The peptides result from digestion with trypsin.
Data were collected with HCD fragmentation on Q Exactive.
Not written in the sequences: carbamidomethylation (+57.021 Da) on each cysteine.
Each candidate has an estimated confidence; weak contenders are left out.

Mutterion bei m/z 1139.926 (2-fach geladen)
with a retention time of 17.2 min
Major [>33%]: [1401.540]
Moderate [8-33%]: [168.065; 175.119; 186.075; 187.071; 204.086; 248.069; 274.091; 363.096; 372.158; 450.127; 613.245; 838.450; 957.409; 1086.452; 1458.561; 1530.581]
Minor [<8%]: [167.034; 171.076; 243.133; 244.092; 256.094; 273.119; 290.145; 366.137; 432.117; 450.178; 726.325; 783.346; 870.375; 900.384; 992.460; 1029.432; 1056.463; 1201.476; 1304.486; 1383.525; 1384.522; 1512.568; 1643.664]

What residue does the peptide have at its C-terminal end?
R = arginine.

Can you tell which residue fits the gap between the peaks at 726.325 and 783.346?
The two peaks differ by 57.021; this matches glycine (G), residue mass 57.021.

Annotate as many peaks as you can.
175.119 = y1 +R | 290.145 = y2 +D | 450.178 = y3 +C | 613.245 = y4 +Y | 726.325 = y5 +L | 783.346 = y6 +G | 870.375 = y7 +S | 957.409 = y8 +S | 1086.452 = y9 +E | 1201.476 = y10 +D | 1458.561 = y12 +PC | 273.119 = y2-NH3 | 363.096 = int CSD | 450.127 = int SCSD

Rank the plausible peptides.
{"ESCSDLEPCDESSGLYCDR": "99%"}

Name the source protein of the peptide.
CCN family member 3 (CCN3, P48745), residues 73 to 91.

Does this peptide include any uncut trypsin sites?
The peptide contains none.

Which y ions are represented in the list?
y1, y2, y3, y4, y5, y6, y7, y8, y9, y10 and y12.